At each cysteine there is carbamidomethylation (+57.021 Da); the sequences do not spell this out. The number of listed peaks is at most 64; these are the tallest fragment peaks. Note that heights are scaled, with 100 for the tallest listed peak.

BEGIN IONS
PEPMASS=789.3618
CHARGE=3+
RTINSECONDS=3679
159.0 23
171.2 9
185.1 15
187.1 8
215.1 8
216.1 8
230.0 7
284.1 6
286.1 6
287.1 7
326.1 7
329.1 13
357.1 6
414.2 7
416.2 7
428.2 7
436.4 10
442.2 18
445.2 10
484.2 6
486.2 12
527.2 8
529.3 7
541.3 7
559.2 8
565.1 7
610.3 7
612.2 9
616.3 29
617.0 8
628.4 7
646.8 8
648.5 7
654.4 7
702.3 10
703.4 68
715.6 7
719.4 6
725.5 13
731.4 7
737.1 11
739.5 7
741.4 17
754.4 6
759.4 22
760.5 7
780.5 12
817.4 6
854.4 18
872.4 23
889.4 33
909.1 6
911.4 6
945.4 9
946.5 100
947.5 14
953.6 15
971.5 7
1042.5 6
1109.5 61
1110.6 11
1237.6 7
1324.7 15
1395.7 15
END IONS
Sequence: LTESPCALVASQYGWSGNMER[Label:13C(6)15N(4)] (confident, 99%)
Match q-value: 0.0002; Measured neutral mass: 2365.064 Da
Marked peaks:
mz,ion
159.0,imm W
185.1,y1
187.1,a2
215.1,b2
428.2,y3-NH3
445.2,y3
541.3,y4-H2O
559.2,y4
610.3,y10-H2O++
616.3,y5
703.4,y6
731.4,a7
741.4,b7-H2O
759.4,b7
760.5,b7 M+1
854.4,b8-H2O
872.4,b8 or y7-NH3
889.4,y7
946.5,y8
947.5,y8 M+1
953.6,b9-H2O
971.5,b9
1042.5,b10
1109.5,y9
1110.6,y9 M+1
1237.6,y10
1324.7,y11
1395.7,y12

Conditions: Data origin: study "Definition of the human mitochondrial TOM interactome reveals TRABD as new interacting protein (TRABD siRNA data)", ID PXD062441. The biological material was derived from Homo sapiens. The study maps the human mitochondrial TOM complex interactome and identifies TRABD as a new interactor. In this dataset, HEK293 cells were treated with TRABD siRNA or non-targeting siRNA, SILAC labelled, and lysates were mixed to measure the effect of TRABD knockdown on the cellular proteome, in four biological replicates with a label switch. Sample conditions: strain: HEK293 Flp-In T-REx; material: whole cell lysate; medium: SILAC DMEM high glucose with 10% dialyzed FBS; time: 72 h after siRNA transfection; silac mix: TRABD siRNA versus non-targeting siRNA. The protein sample was treated with trypsin for digestion. Run on Orbitrap Ascend, fragmented with HCD. Fragment m/z values are accurate only to about 0.5.